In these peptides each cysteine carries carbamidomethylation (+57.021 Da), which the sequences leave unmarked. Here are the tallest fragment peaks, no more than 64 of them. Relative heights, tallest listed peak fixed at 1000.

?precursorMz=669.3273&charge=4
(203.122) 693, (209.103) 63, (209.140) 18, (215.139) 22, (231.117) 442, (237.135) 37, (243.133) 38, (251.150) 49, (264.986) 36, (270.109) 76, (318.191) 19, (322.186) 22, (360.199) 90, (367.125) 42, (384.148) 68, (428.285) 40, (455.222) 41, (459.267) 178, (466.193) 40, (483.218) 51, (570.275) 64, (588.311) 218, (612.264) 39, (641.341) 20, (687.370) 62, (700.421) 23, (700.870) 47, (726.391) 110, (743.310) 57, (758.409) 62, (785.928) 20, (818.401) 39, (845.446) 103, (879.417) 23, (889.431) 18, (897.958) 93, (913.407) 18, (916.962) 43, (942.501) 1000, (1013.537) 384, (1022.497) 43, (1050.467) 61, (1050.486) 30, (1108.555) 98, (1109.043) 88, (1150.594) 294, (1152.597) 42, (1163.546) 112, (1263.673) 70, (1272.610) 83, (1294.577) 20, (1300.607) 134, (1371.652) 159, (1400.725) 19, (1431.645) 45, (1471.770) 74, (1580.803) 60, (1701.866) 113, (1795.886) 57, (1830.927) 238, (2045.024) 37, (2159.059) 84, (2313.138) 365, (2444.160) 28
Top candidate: MVMPGDNVEMVAHLHAPSAVEVGQR (very high, 99%)
Error: -0.9 ppm
Share of listed intensity explained: 74%
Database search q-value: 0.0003
Source protein: Elongation factor Tu (BJF96_g1463, A0A2J8D5X0)
Residues: 398-422
Order taken from the database: M1-V2, D6-V8, G23-R25
Fragment matches:
(203.122) 693 (a2), (209.103) 63 (internal AH), (209.140) 18 (unknown), (215.139) 22 (unknown), (231.117) 442 (b2), (237.135) 37 (unknown), (243.133) 38 (unknown), (251.150) 49 (internal HL), (264.986) 36 (unknown), (270.109) 76 (internal PGD), (318.191) 19 (unknown), (322.186) 22 (internal AHL), (360.199) 90 (y3), (367.125) 42 (unknown), (384.148) 68 (internal PGDN), (428.285) 40 (unknown), (455.222) 41 (unknown), (459.267) 178 (y4), (466.193) 40 (unknown), (483.218) 51 (internal PGDNV), (570.275) 64 (unknown), (588.311) 218 (y5), (612.264) 39 (internal PGDNVE), (641.341) 20 (unknown), (687.370) 62 (y6), (700.421) 23 (unknown), (700.870) 47 (y13^2), (726.391) 110 (unknown), (743.310) 57 (unknown), (758.409) 62 (y7), (785.928) 20 (y15^2), (818.401) 39 (unknown), (845.446) 103 (y8), (879.417) 23 (unknown), (889.431) 18 (unknown), (897.958) 93 (unknown), (913.407) 18 (unknown), (916.962) 43 (unknown), (942.501) 1000 (y9), (1013.537) 384 (y10), (1022.497) 43 (unknown), (1050.467) 61 (unknown), (1050.486) 30 (unknown), (1108.555) 98 (y21^2), (1109.043) 88 (unknown), (1150.594) 294 (y11), (1152.597) 42 (unknown), (1163.546) 112 (unknown), (1263.673) 70 (y12), (1272.610) 83 (unknown), (1294.577) 20 (unknown), (1300.607) 134 (unknown), (1371.652) 159 (unknown), (1400.725) 19 (y13), (1431.645) 45 (unknown), (1471.770) 74 (y14), (1580.803) 60 (unknown), (1701.866) 113 (y16), (1795.886) 57 (unknown), (1830.927) 238 (y17), (2045.024) 37 (unknown), (2159.059) 84 (y20), (2313.138) 365 (y22), (2444.160) 28 (y23)

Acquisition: Organism of origin: Verticillium dahliae JR2. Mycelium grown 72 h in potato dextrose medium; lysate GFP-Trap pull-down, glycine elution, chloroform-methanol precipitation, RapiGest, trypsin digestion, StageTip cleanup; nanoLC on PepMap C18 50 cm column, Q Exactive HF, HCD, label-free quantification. Sample conditions: strain: JR2; material: mycelium; medium: potato dextrose medium; time: 72 h growth; extract: GFP-Trap affinity pull-down. Protease for the digest: trypsin. Acquisition was done on Q Exactive HF. Note that fragments of known charge are reported as if singly charged.